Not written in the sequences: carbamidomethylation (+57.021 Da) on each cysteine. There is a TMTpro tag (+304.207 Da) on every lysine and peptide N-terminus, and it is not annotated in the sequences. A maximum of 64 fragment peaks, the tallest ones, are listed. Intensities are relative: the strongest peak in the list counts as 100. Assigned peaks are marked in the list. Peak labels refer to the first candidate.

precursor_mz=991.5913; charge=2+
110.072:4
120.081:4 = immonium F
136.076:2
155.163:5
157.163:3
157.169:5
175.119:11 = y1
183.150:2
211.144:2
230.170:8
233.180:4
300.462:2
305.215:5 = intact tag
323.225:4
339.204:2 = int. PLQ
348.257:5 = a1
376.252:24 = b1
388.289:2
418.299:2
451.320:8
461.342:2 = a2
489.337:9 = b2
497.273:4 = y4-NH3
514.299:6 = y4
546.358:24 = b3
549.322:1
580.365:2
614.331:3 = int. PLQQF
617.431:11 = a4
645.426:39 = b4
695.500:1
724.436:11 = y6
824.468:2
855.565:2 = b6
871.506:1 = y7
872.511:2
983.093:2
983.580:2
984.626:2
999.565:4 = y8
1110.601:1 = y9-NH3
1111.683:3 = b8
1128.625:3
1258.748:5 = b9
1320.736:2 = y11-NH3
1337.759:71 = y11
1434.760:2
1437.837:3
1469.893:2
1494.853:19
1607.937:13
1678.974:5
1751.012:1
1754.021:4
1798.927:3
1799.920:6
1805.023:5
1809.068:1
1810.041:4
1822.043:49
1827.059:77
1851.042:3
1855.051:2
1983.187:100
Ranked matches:
1. ALGVPLQQFPLPLER, 99%
PTMs: only the fixed ones | Precursor error: -0.2 ppm | Matched intensity: 41% | Backbone bonds with an ion: 10 of 14 | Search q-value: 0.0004 | Protein: RNA polymerase II-associated protein 1 isoform X1 (RPAP1, A0A9F5J237) | Measured neutral mass: 1981.168 Da | Order taken from the database: P5-L6, P10-L11, P12-E14

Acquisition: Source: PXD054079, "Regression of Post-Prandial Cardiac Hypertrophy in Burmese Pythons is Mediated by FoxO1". Source species: Python bivittatus. Experimental condition: material: heart ventricle tissue; mixed: pooled feeding timepoints (TMT multiplex). The digesting enzyme was trypsin. MS/MS acquired on Q Exactive HF-X. Peaks come from MaxQuant's processed lists, in which most multiply charged fragments are given as 1+.